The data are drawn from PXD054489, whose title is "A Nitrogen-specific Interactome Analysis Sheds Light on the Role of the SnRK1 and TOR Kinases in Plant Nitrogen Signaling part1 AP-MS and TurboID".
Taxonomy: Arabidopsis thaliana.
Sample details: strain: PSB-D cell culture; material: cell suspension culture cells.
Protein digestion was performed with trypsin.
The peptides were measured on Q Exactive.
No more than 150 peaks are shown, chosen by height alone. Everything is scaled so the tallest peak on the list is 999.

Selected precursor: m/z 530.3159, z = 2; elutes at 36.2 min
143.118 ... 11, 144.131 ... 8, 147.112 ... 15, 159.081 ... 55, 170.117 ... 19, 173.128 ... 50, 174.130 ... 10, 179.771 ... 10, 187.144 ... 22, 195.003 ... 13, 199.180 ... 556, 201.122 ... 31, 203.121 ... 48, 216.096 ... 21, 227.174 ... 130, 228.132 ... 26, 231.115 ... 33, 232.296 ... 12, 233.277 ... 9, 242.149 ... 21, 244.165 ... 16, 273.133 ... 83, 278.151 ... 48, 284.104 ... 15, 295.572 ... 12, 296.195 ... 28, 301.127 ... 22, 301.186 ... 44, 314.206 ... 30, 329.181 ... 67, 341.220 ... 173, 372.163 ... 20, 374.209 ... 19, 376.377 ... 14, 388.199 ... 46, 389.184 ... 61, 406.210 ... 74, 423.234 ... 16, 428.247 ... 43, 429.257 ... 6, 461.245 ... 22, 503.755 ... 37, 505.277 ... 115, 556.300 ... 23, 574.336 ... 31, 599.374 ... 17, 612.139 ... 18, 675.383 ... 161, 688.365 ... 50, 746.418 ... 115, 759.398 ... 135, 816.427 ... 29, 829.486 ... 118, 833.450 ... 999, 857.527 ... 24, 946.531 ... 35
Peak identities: 147.112 y1 | 173.128 int(IS-CO) | 174.130 int(IS-CO) 13C | 199.180 a2 | 201.122 int(IS) | 216.096 int(SAG) | 227.174 b2 | 228.132 int(VQ) | 242.149 int(AGI) | 278.151 y2 | 296.195 b3-H2O | 314.206 b3 | 329.181 int(ISAG) | 388.199 y3-H2O | 389.184 y3-NH3 | 406.210 y3 | 505.277 y4 | 675.383 y6 | 746.418 y7 | 816.427 y8-NH3 | 833.450 y8 | 946.531 y9
Best candidate: LISAGIVQMK
Confidence in the match: firm
Precursor mass error: +1.4 ppm
Intensity explained: 69%
Backbone bonds with an ion: 8 of 9
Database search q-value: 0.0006
Measured neutral mass: 1058.617 Da
Order taken from the database: G5-I6